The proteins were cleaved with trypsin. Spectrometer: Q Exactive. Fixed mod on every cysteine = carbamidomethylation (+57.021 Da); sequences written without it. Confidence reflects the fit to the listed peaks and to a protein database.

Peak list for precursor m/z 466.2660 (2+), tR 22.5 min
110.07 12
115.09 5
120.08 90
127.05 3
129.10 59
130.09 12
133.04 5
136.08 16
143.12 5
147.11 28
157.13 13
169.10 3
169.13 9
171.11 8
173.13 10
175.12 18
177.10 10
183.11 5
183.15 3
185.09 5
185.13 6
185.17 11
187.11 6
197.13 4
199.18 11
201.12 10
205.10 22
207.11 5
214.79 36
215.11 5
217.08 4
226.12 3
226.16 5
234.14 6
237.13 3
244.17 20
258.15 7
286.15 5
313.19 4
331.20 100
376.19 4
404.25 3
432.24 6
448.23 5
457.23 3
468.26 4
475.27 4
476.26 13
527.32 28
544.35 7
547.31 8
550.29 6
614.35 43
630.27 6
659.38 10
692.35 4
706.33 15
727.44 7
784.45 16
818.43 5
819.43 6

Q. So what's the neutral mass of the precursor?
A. The expression (m/z − 1.00728) × 2 evaluates to 930.517 Da.

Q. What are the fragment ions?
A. 147.11: y1, 234.14: y2, 331.20: y3, 527.32: y5, 614.35: y6, 727.44: y7, 784.45: y8, 205.10: b2, 129.10: y1-H2O, 130.09: y1-NH3, 313.19: y3-H2O, 177.10: a2, 143.12: int. GI-CO, 169.13: int. PV-CO, 171.11: int. GI, 173.13: int. IS-CO, 183.11: int. IS-H2O, 185.09: int. SP, 197.13: int. PV, 201.12: int. IS, 258.15: int. GIS, 120.08: imm F

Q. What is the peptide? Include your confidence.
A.
1. FGISPVPSK, very strong

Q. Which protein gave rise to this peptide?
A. SAP domain-containing ribonucleoprotein (SARNP, A0AAA9SNN6), residues 158 to 166 (other genes whose proteins hold it: 2).

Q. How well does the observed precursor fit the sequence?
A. With a calculated m/z of 466.2660, the error comes to 0.0 ppm.